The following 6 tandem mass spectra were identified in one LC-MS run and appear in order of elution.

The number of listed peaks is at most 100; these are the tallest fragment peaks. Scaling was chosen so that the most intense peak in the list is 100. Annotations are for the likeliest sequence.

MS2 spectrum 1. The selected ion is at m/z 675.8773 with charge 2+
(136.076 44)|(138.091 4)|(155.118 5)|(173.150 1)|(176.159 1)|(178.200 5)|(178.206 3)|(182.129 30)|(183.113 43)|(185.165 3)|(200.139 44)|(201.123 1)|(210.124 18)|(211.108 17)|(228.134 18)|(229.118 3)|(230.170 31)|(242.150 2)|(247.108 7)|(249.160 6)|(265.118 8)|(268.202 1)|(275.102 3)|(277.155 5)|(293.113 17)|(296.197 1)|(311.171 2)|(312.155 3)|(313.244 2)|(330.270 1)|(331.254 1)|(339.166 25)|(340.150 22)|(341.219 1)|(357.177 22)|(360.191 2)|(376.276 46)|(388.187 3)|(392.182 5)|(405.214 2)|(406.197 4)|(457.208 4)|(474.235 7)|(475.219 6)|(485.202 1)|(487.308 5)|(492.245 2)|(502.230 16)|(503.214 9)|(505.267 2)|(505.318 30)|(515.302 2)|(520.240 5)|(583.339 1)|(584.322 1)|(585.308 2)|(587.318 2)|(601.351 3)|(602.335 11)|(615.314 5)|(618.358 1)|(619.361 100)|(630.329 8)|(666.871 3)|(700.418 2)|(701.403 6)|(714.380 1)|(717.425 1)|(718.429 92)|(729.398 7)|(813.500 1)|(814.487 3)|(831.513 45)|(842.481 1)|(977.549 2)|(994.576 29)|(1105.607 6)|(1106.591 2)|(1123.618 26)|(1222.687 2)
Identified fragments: y(1) +K[TMT6plex] (376.276), y(2) +E (505.318), y(3) +N (619.361), y(4) +V (718.429), y(5) +L (831.513), y(6) +Y (994.576), y(7) +E (1123.618), y(8) +V (1222.687), b(2) +QV (228.134), b(3) +E (357.177), b(4) +Y (520.240), y(2)-18 (487.308), y(3)-18 (601.351), y(3)-17 (602.335), y(4)-18 (700.418), y(4)-17 (701.403), y(5)-18 (813.500), y(5)-17 (814.487), y(6)-17 (977.549), y(7)-18 (1105.607), y(7)-17 (1106.591), b(2)-18 (210.124), b(2)-17 (211.108), b(3)-18 (339.166), b(3)-17 (340.150), b(4)-18 (502.230), b(4)-17 (503.214), b(5)-18 (615.314), b(6)-18 (714.380), a(2) (200.139), a(4) (492.245), precursor-18^2 (666.871), internal VE-28 (201.123), internal VE (229.118), internal YL-28 (249.160), internal EY-28 (265.118), internal EY-18 (275.102), internal YL (277.155), internal EY (293.113), internal EYL-18 (388.187), internal VEY (392.182), internal EYL (406.197), internal VEYL (505.267), immonium Y (136.076), intact tag (230.170)
Candidates:
1. QVEYLVNEK[TMT6plex], 99%
Chemical formula: C58[13C]4H100N13[15N]O19
Monoisotopic mass: 1349.7394 Da
Backbone bonds with an ion: 8 of 8
Protein's organism: Mus musculus
Neutral mass: 1349.740 Da

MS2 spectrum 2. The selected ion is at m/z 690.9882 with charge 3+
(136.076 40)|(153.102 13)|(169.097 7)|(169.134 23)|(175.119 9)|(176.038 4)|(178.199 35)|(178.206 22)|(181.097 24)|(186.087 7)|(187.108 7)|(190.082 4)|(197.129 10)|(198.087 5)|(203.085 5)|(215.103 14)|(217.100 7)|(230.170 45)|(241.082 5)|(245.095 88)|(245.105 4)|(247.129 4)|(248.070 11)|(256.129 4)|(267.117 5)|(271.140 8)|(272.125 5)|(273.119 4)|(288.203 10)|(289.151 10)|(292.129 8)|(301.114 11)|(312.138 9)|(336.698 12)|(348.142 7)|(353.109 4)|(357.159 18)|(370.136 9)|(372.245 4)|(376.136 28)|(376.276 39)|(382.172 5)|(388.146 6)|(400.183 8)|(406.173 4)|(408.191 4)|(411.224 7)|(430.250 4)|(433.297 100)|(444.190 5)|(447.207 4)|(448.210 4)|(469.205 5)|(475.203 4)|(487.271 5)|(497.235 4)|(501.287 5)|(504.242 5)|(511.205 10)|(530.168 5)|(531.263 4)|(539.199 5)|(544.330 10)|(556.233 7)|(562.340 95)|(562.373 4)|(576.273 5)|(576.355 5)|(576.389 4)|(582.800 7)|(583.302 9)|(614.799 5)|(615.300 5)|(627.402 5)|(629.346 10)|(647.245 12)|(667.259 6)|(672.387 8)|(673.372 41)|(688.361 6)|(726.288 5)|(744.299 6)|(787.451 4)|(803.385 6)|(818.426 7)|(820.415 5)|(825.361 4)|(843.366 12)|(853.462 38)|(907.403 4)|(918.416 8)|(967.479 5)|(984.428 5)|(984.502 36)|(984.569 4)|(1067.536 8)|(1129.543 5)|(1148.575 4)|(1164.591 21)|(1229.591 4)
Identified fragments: y(1) +K[TMT6plex] (376.276), y(2) +G (433.297), y(3) +E (562.340), y(5) +YQ (853.462), y(6) +M (984.502), y(8)^2 +PM[Oxidation] (614.799), b(2) +VD (215.103), b(3) +G (272.125), b(4) +Q (400.183), b(6) +SC[Carbamidomethyl] (647.245), b(7) +P (744.299), b(8) +V (843.366), y(3)-18 (544.330), y(4)-18 (672.387), y(4)-17 (673.372), y(4)-18^2 (336.698), y(6)-17 (967.479), y(7)-64 (1067.536), y(8)-64 (1164.591), y(8)-64^2 (582.800), b(4)-18 (382.172), b(5)-18 (469.205), b(7)-18 (726.288), b(8)-18 (825.361), a(2) (187.108), internal PV-28 (169.134), internal GQ (186.087), internal PV (197.129), internal PM[Oxidation]-28 (217.100), internal PM[Oxidation] (245.095), internal SC[Carbamidomethyl] (248.070), internal GQS (273.119), internal YQ (292.129), internal DGQ (301.114), internal C[Carbamidomethyl]PV (357.159), internal PM[Oxidation]M (376.136), internal DGQS (388.146), internal SC[Carbamidomethyl]PV (444.190), internal VPM[Oxidation]M (475.203), internal PM[Oxidation]MY (539.199), internal PM[Oxidation]MYQ (667.259), immonium Y (136.076), intact tag (230.170), y(8)-64^2 M+1 (583.302), y(8)^2 M+1 (615.300)
Candidates:
1. VDGQSC[Carbamidomethyl]PVPM[Oxidation]MYQEGK[TMT6plex], 95%
Chemical formula: C84[13C]4H140N21[15N]O29S3
Monoisotopic mass: 2069.9423 Da
Backbone bonds with an ion: 11 of 15
Protein's organism: Mus musculus
Neutral mass: 2069.943 Da

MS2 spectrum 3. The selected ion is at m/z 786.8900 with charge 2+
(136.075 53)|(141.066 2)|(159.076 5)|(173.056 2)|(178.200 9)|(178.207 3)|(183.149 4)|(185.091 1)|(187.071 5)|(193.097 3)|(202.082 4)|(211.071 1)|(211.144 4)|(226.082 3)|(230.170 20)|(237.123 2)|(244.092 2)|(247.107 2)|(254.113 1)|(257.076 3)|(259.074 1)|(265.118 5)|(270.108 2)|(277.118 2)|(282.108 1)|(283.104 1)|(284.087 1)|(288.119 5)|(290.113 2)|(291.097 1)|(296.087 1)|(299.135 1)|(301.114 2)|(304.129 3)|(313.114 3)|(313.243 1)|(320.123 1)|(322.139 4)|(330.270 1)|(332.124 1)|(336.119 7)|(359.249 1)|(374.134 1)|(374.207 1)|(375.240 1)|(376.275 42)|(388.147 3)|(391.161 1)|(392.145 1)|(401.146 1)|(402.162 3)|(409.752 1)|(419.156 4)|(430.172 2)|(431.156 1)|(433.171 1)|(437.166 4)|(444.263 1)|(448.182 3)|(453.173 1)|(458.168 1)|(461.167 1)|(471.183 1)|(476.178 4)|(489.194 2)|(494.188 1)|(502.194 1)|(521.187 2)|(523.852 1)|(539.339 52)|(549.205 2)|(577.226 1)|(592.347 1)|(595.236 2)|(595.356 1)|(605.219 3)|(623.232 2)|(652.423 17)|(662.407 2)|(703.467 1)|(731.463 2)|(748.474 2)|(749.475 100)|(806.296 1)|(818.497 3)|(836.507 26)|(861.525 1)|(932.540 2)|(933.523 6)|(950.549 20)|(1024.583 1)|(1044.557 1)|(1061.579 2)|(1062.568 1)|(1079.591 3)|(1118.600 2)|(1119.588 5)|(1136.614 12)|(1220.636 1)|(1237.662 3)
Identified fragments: y(1) +K[TMT6plex] (376.275), y(2) +Y (539.339), y(3) +L (652.423), y(4) +P (749.475), y(5) +S (836.507), y(6) +N (950.549), y(7) +E (1079.591), y(8) +G (1136.614), y(9) +T (1237.662), b(2) +DG (173.056), b(3) +Y (336.119), b(4) +T (437.166), b(5) +G (494.188), b(6) +E (623.232), y(1)-17 (359.249), y(4)-18 (731.463), y(5)-18 (818.497), y(6)-18 (932.540), y(6)-17 (933.523), y(7)-18 (1061.579), y(7)-17 (1062.568), y(8)-18 (1118.600), y(8)-17 (1119.588), y(9)-17 (1220.636), b(4)-18 (419.156), b(5)-18 (476.178), b(6)-18 (605.219), b(8)-18 (806.296), a(6) (595.236), internal TG-18 (141.066), internal TG (159.076), internal PL-28 (183.149), internal SP (185.091), internal GE (187.071), internal NS (202.082), internal PL (211.144), internal EN-18 (226.082), internal YT-28 (237.123), internal EN (244.092), internal YT-18 (247.107), internal YT (265.118), internal TGE-18 (270.108), internal GEN-18 (283.104), internal TGE (288.119), internal NSP (299.135), internal GEN (301.114), internal GYT-18 (304.129), internal GYT (322.139), internal PLY (374.207), internal GENS (388.147), internal TGEN (402.162), immonium Y (136.075), intact tag (230.170)
Candidates:
1. DGYTGENSPLYK[TMT6plex], 99%
Chemical formula: C67[13C]4H106N15[15N]O24
Monoisotopic mass: 1571.7670 Da
Backbone bonds with an ion: 10 of 11
Neutral mass: 1571.765 Da

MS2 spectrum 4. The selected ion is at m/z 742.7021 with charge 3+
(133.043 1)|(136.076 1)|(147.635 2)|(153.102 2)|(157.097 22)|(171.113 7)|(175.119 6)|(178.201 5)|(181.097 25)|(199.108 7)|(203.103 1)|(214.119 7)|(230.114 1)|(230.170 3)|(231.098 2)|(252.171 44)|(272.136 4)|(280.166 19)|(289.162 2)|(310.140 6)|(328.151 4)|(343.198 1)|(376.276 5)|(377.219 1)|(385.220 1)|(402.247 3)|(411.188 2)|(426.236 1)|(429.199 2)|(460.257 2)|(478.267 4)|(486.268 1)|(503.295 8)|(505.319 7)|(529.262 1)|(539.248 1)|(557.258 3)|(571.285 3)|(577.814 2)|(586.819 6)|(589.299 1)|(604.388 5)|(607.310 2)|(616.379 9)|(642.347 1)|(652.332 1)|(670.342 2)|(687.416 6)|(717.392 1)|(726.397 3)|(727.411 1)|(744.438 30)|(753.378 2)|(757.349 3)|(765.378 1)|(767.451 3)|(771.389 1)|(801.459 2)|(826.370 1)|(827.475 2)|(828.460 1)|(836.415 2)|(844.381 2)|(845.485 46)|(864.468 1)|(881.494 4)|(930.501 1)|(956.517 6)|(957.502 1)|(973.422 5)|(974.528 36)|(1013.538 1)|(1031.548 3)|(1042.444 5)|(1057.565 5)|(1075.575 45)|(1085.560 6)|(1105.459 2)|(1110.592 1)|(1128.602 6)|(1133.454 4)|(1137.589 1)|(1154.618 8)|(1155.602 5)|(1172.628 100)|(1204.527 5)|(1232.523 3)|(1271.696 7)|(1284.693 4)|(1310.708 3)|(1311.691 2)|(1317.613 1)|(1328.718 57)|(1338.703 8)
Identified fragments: y(1) +K[TMT6plex] (376.276), y(2) +E (505.319), y(3) +V (604.388), y(4) +Y (767.451), y(5) +N (881.494), b(5) (571.285), b(7) +GE (757.349), b(8) +S (844.381), b(9) +E (973.422), b(10) +C[Carbamidomethyl] (1133.454), b(11) +V (1232.523), y(5)-17 (864.468), b(8)-18 (826.370), a(10) (1105.459), a(11) (1204.527), immonium C(cam) (133.043), immonium Y (136.076), intact tag (230.170)
Candidates:
1. LRGEDGESEC[Carbamidomethyl]VINYVEK[TMT6plex], 90%
Chemical formula: C91[13C]4H153N24[15N]O34S
Monoisotopic mass: 2225.0837 Da
Backbone bonds with an ion: 11 of 16
Protein's organism: Mus musculus
Neutral mass: 2225.084 Da

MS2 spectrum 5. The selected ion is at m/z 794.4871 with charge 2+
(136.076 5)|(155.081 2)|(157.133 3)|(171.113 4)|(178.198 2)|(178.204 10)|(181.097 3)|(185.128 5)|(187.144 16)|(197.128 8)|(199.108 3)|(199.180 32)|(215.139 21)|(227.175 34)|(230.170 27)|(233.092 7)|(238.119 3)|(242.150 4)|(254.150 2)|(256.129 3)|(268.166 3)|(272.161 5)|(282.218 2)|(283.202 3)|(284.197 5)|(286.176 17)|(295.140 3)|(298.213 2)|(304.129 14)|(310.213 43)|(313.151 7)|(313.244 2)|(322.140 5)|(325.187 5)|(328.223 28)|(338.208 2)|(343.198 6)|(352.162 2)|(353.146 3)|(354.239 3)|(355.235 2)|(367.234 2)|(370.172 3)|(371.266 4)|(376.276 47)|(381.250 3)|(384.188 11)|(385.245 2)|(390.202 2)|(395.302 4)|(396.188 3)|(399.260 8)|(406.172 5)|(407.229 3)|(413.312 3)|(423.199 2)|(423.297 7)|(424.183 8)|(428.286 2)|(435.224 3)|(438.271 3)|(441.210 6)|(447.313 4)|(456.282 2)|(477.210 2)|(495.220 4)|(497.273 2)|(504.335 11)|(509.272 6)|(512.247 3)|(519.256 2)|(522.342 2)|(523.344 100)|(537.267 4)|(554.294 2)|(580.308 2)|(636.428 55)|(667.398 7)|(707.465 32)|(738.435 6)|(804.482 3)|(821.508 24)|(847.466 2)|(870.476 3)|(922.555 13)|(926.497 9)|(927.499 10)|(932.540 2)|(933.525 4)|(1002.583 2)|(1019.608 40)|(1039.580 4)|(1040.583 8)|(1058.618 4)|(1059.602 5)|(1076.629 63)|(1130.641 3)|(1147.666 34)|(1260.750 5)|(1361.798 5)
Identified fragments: y(1) +K[TMT6plex] (376.276), y(2) +F (523.344), y(3) +I (636.428), y(4) +A (707.465), y(5) +N (821.508), y(6) +T (922.555), y(7) +P (1019.608), y(8) +G (1076.629), y(9) +A (1147.666), y(10) +L (1260.750), y(11) +T (1361.798), b(2) +II (227.175), b(3) +T (328.223), y(5)-17 (804.482), y(7)-17 (1002.583), y(8)-18 (1058.618), y(8)-17 (1059.602), y(9)-17 (1130.641), b(3)-18 (310.213), b(4)-18 (423.297), a(2) (199.180), internal GP (155.081), internal LA-28 (157.133), internal PT-28 (171.113), internal PT-18 (181.097), internal LA (185.128), internal IT-28 (187.144), internal IT-18 (197.128), internal PT (199.108), internal IT (215.139), internal GPT-18 (238.119), internal LAG (242.150), internal GPT (256.129), internal TLA-18 (268.166), internal TLA (286.176), internal PTN-18 (295.140), internal PTN (313.151), internal TLAG (343.198), internal GPTN (370.172), internal PTNA (384.188), internal ITLA (399.260), internal PTNAI (497.273), intact tag (230.170)
Candidates:
1. IITLAGPTNAIFK[TMT6plex], 99%
Chemical formula: C72[13C]4H127N16[15N]O19
Monoisotopic mass: 1586.9599 Da
Backbone bonds with an ion: 11 of 12
Protein's organism: Mus musculus
Neutral mass: 1586.960 Da

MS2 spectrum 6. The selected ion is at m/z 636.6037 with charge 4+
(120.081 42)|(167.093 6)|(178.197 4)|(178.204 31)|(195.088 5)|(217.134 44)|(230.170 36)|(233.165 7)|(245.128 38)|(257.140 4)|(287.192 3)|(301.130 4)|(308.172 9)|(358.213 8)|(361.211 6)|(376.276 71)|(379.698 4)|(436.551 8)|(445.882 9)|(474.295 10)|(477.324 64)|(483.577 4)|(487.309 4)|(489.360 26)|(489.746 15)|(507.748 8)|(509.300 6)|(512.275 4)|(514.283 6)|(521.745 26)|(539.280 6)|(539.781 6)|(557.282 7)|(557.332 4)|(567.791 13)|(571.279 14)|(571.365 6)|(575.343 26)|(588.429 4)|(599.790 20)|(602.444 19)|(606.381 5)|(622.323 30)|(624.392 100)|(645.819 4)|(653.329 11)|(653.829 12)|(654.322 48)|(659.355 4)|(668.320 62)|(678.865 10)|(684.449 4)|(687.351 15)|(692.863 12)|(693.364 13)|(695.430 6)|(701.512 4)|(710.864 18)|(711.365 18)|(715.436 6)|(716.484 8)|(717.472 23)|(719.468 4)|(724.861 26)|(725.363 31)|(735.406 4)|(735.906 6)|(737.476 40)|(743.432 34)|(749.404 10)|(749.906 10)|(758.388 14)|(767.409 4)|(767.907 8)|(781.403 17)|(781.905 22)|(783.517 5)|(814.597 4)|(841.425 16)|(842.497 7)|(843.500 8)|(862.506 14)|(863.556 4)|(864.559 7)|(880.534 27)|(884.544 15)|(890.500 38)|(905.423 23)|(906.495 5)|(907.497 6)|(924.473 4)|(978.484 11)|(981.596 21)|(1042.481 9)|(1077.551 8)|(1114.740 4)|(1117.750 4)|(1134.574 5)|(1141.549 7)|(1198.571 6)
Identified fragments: y(1) +K[TMT6plex] (376.276), y(2) +T (477.324), y(3) +F (624.392), y(4) +I (737.476), y(5) +F (884.544), y(6) +P (981.596), b(1) +[TMT6plex]-G (287.192), b(5) (687.351), b(6) +A (758.388), b(7) +M[Oxidation] (905.423), b(8) +H (1042.481), b(8)^2 (521.745), b(13)^2 (781.403), y(3)-18 (606.381), y(4)-18 (719.468), b(7)-64 (841.425), b(8)-64 (978.484), a(5) (659.355), internal HLG (308.172), internal PFI (358.213), immonium F (120.081), intact tag (230.170), b(13)^2 M+1 (781.905)
Candidates:
1. [TMT6plex]-GPSSEAM[Oxidation]HLGHLVPFIFTK[TMT6plex] picked at isotope +1, 98%
Chemical formula: C112[13C]8H186N26[15N]2O30S
Monoisotopic mass: 2541.3819 Da
Backbone bonds with an ion: 11 of 18
Protein's organism: Mus musculus
Neutral mass: 2542.386 Da (M+1 peak)

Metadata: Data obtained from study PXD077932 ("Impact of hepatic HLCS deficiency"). The biological material was derived from Mus musculus. Study of how liver-specific loss of the biotin ligase Hlcs, which removes all biotin-dependent carboxylation, changes the liver proteome. Livers of 24 h fasted Hlcs floxed mice injected with eGFP (control) or iCre virus were pooled in one TMT 10-plex set and fractionated into 24 fractions. Sample conditions: run type: fraction series; material: liver; genotype: Hlcs floxed; time: 24 h fasted; tmt mix: eGFP-injected control and iCre-injected Hlcs liver knockout; fraction: 12. Digested with trypsin. The mass spectrometer used was Orbitrap Fusion Lumos, with HCD as the fragmentation method.